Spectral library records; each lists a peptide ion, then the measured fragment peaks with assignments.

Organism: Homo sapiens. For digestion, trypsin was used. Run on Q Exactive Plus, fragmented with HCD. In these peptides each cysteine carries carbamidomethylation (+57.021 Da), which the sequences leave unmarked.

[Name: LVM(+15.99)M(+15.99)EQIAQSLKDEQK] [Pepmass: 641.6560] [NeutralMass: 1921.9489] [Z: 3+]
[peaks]
101.0713;13[imm Q] 102.0552;33[imm E] 110.0715;34 120.0809;100 129.1024;94[y1-H2O]
130.0864;38[y1-NH3] 136.0757;28 147.1128;60[y1] 175.1185;38 185.1648;55[a2]
207.1127;90 213.1597;14[b2] 217.0817;7 218.1504;11 219.1489;49
231.1240;8 235.1079;16 240.0984;8 241.0820;13 247.1443;8
258.1448;12[y2-NH3] 259.0922;7 272.1685;9 275.1719;9[y2] 288.2031;20
289.1864;7 304.1292;7 310.1747;31 359.2009;12 360.1952;10[b3]
380.7023;7 407.2655;9 469.2561;33 523.7740;8[y9(2+)] 524.2587;18
524.7673;7 569.2515;9 601.7816;7 623.3357;12 635.8329;9[y11-NH3(2+)]
637.2772;9 647.3348;7[y5] 701.3511;15 760.4070;23[y6] 764.3352;8[b6]
782.3833;7[y13(2+)] 788.3192;10 803.4246;9 816.3787;16[b14-NH3(2+)] 823.9040;8
831.4359;7 832.4289;7 839.4058;8 839.9116;9 840.3835;8
847.4492;14[y7] 864.4344;7 875.3545;10 902.4802;7 987.4299;7
1023.4180;7 1046.5363;15[y9] 1047.5090;22 1048.4995;16
Probability correct: 99%

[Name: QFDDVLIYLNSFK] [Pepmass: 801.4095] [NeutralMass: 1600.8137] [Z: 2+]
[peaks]
101.0712;30[a1] 110.0714;32 120.0807;100[imm F] 129.1022;46[y1-H2O] 130.0861;22[y1-NH3]
136.0754;45[imm Y] 147.1126;33[y1] 171.1123;13 175.1189;33 183.1492;19
185.1641;15[internal-VL-CO] 186.0875;37 187.1440;11 197.1280;13 199.1797;34[internal-LI-CO]
201.1234;21 211.1433;12 213.1602;18[internal-VL] 215.1381;11 216.0980;25
227.1749;22[internal-LI] 228.1344;11[internal-LN] 230.1291;29 231.0609;11[internal-DD] 231.1127;52
242.1490;12 248.1390;31[a2] 259.1068;20[b2-NH3] 276.1333;11[b2] 294.1810;21[y2]
299.1705;34 329.1818;13 330.1300;11[internal-DDV] 373.1483;13[b3-H2O] 374.1331;27[b3-NH3]
381.2128;19[y3] 443.1535;17 461.1651;13 478.2299;19[y4-NH3] 488.1761;39[b4-H2O]
489.1620;58[b4-NH3] 495.2543;44[y4] 560.2325;22 587.2461;18[b5-H2O] 588.2305;24[b5-NH3]
608.3422;32[y5] 700.3269;16[b6-H2O] 771.4020;68[y6] 813.4120;19[b7-H2O] 834.4661;25
884.4865;40[y7] 885.4784;12 933.5380;28 934.5281;11 952.6122;11
976.4700;11[b8-H2O] 997.5754;46[y8] 1046.6014;13 1138.6315;13 1139.6479;23
1140.6328;13 1203.6373;15 1262.6835;13 1326.6862;17[y11]
Probability correct: 90%

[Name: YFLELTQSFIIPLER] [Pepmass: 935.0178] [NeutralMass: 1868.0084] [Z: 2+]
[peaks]
101.0710;12[imm Q] 102.0552;10[imm E] 110.0716;17 120.0808;95[imm F] 129.1023;39
130.0862;13 136.0755;31[imm Y] 147.1126;34 169.0969;9 169.1336;9
171.1122;12 173.1283;9 175.1191;25[y1] 185.1285;11 185.1646;10
187.1441;9 197.1278;13 199.1802;11 200.1395;9 201.1233;17
203.1020;28 213.1597;15 215.1378;9 217.1330;9 226.1178;9
229.1171;10 231.0970;100 233.1657;28 243.1338;11 245.1279;33
248.1601;18 249.1237;10 261.1591;18 283.1451;21[a2] 292.1282;10
311.1373;20[b2] 358.2130;32 360.1545;11 378.1657;47 395.2279;18
429.2478;17 466.2631;15 514.2969;38[y4] 537.3013;12 570.3628;12
610.3198;18 627.3769;12[y5] 779.4269;9 916.4896;21 974.5659;21[y8]
995.5159;13 1078.5669;12 1102.6234;12[y9] 1142.5536;9 1143.5513;11
1203.6514;17[y10] 1225.6086;9[b10-NH3] 1226.6431;9 1270.7084;23 1271.6868;16
1312.6428;15 1313.6464;16 1376.6541;10 1377.6539;13
Probability correct: 99%